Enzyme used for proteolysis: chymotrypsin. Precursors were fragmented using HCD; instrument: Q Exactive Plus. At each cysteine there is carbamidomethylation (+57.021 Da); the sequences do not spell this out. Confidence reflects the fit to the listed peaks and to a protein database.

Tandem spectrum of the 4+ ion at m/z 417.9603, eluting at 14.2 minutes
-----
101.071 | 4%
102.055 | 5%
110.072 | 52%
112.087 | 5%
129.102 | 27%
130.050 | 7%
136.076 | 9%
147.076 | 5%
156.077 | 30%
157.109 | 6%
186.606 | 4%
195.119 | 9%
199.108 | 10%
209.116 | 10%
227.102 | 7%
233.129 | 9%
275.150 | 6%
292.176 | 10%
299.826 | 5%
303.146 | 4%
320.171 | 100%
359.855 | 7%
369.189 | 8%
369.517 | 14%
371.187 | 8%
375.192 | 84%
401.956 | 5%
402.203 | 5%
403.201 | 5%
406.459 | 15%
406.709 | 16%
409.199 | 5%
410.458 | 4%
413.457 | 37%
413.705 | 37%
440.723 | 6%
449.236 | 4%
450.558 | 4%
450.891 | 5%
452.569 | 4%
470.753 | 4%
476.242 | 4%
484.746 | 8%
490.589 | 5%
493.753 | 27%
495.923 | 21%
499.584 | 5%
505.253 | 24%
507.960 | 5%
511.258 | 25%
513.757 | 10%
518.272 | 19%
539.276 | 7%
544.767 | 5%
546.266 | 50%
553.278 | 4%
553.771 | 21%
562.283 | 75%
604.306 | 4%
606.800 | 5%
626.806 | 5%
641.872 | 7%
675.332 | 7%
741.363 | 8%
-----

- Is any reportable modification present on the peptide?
  Negative.

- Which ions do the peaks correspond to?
  156.08 y1 +H | 741.36 y7 | 371.19 y7 2+ | 449.24 y8 2+ +R | 299.83 y8 3+ | 513.76 y9 2+ +E | 562.28 y10 2+ +P | 375.19 y10 3+ | 626.81 y11 2+ +E | 675.33 y12 2+ +P | 450.56 y12 3+ | 320.17 b2 +RY | 209.12 b3 2+ +P | 546.27 b4 +E | 452.57 b11 3+ | 476.24 b12 3+ +A | 505.25 b13 3+ +S | 440.72 y8-NH3 2+ | 553.28 y10-H2O 2+ | 553.77 y10-NH3 2+ | 303.15 b2-NH3 | 292.18 a2 | 518.27 a4 | 413.46 parent-H2O 4+ | 413.71 parent-NH3 4+ | 199.11 int. PE-CO | 227.10 int. PE | 102.06 imm E | 110.07 imm H | 112.09 imm R-NH3 | 136.08 imm Y | 450.89 y12 3+ iso1

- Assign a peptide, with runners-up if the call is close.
  RYPEPERPSSRASH - firm, 99%

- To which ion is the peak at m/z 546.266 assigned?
  The peak at m/z 546.266 belongs to b4, i.e. the first 4 residues (RYPE), charge 1+.

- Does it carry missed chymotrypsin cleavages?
  No site was missed.

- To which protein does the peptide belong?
  Protein transport protein Sec16A (SEC16A, O15027), residues 1214 to 1227.